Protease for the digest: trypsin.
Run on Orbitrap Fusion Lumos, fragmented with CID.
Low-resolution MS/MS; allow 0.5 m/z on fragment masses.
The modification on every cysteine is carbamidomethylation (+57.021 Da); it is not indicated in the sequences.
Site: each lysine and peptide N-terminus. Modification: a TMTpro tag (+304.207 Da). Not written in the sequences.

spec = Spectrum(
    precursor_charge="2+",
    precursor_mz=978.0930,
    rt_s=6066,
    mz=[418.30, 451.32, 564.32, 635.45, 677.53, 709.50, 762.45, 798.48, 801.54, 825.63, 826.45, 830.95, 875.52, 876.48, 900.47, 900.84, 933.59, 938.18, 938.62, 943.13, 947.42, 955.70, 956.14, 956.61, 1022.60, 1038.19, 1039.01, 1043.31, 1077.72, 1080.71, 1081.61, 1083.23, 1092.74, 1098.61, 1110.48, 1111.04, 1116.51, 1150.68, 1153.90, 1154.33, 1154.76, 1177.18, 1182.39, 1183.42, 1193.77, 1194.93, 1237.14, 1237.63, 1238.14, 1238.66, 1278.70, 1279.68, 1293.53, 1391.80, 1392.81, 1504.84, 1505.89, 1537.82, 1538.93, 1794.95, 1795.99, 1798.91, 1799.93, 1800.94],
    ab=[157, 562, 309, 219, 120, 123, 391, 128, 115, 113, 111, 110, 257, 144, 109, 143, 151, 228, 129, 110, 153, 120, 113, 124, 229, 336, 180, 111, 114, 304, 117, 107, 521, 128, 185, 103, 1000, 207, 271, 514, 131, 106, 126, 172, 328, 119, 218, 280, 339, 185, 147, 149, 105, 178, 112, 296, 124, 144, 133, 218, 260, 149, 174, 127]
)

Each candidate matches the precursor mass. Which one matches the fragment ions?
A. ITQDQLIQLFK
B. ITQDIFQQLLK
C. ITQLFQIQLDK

Candidate B: ITQDIFQQLLK. Counting the matched b and y ions gives 7 for A, 15 for B and 4 for C.

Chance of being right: 99%
Annotation:
  451.32 y1
  564.32 y2
  677.53 y3
  933.59 y5
  1080.71 y6
  1193.77 y7
  1537.82 y10
  418.30 b1
  762.45 b4
  875.52 b5
  1022.60 b6
  1150.68 b7
  1278.70 b8
  1391.80 b9
  1504.84 b10
  876.48 b5 isotope
  1081.61 y6 isotope
  1194.93 y7 isotope
  1392.81 b9 isotope
  1505.89 b10 isotope
  1538.93 y10 isotope